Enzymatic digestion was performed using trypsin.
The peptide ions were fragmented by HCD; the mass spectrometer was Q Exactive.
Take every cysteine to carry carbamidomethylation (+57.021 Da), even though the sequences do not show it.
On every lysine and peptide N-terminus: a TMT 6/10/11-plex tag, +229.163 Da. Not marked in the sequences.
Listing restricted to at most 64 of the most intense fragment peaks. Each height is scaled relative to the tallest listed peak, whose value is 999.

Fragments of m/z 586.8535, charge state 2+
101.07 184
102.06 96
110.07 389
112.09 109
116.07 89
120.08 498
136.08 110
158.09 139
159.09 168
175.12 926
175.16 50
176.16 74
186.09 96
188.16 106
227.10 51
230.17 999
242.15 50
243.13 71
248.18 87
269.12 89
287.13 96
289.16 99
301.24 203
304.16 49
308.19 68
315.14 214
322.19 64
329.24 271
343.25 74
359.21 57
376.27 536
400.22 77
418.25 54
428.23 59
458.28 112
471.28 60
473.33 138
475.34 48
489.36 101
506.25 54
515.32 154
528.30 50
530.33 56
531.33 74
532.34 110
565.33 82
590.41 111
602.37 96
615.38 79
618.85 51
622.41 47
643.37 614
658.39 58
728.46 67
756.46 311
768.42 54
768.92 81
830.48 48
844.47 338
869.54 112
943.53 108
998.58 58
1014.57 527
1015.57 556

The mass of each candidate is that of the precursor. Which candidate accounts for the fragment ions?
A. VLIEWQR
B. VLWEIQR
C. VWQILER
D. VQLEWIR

The peptide is VWQILER (C).

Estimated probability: 99%
Annotated peaks: 101.07 -> Q immonium, 102.06 -> E immonium, 112.09 -> R-NH3 immonium, 158.09 -> y1-NH3, 159.09 -> W immonium, 175.12 -> y1, 230.17 -> whole tag, 287.13 -> y2-NH3, 301.24 -> a1, 304.16 -> y2, 329.24 -> b1, 400.22 -> y3-NH3, 428.23 -> internal-WQI, 515.32 -> b2, 530.33 -> y4, 615.38 -> a3, 643.37 -> b3, 658.39 -> y5, 728.46 -> a4, 756.46 -> b4, 844.47 -> y6, 869.54 -> b5, 998.58 -> b6